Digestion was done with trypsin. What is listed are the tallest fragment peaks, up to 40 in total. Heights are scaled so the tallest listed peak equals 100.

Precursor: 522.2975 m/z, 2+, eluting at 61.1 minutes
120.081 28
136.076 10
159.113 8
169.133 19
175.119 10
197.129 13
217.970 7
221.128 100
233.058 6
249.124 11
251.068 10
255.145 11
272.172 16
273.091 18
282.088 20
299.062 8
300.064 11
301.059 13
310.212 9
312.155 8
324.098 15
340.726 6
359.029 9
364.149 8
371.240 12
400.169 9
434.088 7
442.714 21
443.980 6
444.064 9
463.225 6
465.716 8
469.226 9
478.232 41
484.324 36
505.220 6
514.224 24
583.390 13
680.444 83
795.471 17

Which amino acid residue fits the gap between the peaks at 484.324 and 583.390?
The gap equals 99.066 and corresponds to valine (V), which has a residue mass of 99.068.

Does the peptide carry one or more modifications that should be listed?
No modifications to list.

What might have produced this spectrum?
TFDPVLVPR
Match confidence: 0.99

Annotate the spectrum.
a2 (221.128), y6 (680.444), y4 (484.324), F immonium (120.081), internal PV-CO (169.133), y7 (795.471), y2 (272.172), y5 (583.390), internal PV (197.129), y3 (371.240), b2 (249.124), y2-NH3 (255.145), y1 (175.119), internal PVL (310.212), b3 (364.149), internal DPV (312.155), y6++ (340.726)